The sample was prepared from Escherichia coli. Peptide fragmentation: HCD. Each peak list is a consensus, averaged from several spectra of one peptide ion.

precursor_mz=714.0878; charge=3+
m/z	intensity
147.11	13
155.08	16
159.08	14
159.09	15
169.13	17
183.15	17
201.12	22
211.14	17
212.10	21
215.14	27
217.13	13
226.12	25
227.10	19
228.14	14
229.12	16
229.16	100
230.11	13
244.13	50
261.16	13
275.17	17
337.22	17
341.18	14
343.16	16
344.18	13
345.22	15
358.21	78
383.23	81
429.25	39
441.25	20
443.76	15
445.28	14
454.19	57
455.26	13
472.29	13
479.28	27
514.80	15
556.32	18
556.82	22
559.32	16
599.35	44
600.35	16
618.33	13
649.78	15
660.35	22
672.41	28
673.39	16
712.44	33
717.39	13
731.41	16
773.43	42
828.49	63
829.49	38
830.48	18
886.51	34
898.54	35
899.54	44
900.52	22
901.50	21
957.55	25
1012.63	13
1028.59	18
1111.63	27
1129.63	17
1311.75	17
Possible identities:
* QRLFDIIAATISVLGIAPNK (99%)
Mods: none | Monoisotopic mass: 2139.2416 Da | Matched intensity: 41% | Protein: Ribosomal RNA large subunit methyltransferase K/L (rlmL, P75864) | Taxon: Escherichia coli | Order not fixed by the main ion series: Q1-D5, S12-V13, G15-I16
What each peak is: 147.11 [y1]; 261.16 [y2]; 358.21 [y3]; 429.25 [y4]; 599.35 [y6]; 712.44 [y7]; 898.54 [y9]; 660.35 [b5]; 773.43 [b6]; 886.51 [b7]; 443.76 [b7^2]; 957.55 [b8]; 479.28 [b8^2]; 1028.59 [b9]; 514.80 [b9^2]; 1129.63 [b10]; 244.13 [y2-NH3]; 341.18 [y3-NH3]; 441.25 [y9-NH3^2]; 1111.63 [b10-H2O]; 556.32 [b10-H2O^2]; 1311.75 [b12-H2O]; 556.82 [b10-H2O^2+i]; 600.35 [y6+i]